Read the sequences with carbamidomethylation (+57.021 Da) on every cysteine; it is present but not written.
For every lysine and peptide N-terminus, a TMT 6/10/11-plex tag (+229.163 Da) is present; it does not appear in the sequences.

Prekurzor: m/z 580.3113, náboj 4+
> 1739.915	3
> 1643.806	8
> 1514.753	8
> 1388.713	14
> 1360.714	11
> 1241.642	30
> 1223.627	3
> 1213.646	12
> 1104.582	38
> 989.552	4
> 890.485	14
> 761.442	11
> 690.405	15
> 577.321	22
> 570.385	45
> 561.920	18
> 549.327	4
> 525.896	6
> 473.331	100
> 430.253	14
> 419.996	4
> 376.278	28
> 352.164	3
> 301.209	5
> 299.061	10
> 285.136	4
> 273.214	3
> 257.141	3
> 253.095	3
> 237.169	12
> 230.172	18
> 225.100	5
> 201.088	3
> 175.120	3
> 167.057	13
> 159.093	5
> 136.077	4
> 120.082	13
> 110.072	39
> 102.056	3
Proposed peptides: {"AEFLAEVDHFWSSPPK": 0.99}
Modifications: only the fixed ones | Cleavages seen: 13 of 15 | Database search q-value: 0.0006 | Protein: Adenine deaminase (H16_A1014, Q0KCW5) | Protein positions: 327-342 | Species: Cupriavidus necator | Order not fixed by the main ion series: W11-S13
Peak annotations:
> 1739.915	3 (?)
> 1643.806	8 (b12-H2O+)
> 1514.753	8 (?)
> 1388.713	14 (b10+)
> 1360.714	11 (a10+)
> 1241.642	30 (b9+)
> 1223.627	3 (b9-H2O+)
> 1213.646	12 (a9+)
> 1104.582	38 (b8+)
> 989.552	4 (b7+)
> 890.485	14 (b6+)
> 761.442	11 (b5+)
> 690.405	15 (b4+)
> 577.321	22 (b3+)
> 570.385	45 (y3+)
> 561.920	18 (?)
> 549.327	4 (a3+)
> 525.896	6 (?)
> 473.331	100 (y2+)
> 430.253	14 (b2+)
> 419.996	4 (?)
> 376.278	28 (y1+)
> 352.164	3 (internal VDH)
> 301.209	5 (b1+)
> 299.061	10 (?)
> 285.136	4 (internal HF)
> 273.214	3 (a1+)
> 257.141	3 (internal HF-CO)
> 253.095	3 (internal DH)
> 237.169	12 (y2++)
> 230.172	18 (whole tag)
> 225.100	5 (internal DH-CO)
> 201.088	3 (internal AE)
> 175.120	3 (?)
> 167.057	13 (?)
> 159.093	5 (immonium W)
> 136.077	4 (?)
> 120.082	13 (immonium F)
> 110.072	39 (immonium H)
> 102.056	3 (immonium E)

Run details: Biological source: Cupriavidus necator H16. The sample: strain: H16; material: cells. Enzymatic digestion was performed using trypsin. Spectra from Q Exactive. Where isotope peaks gave a fragment's charge, it was converted to its singly charged m/z.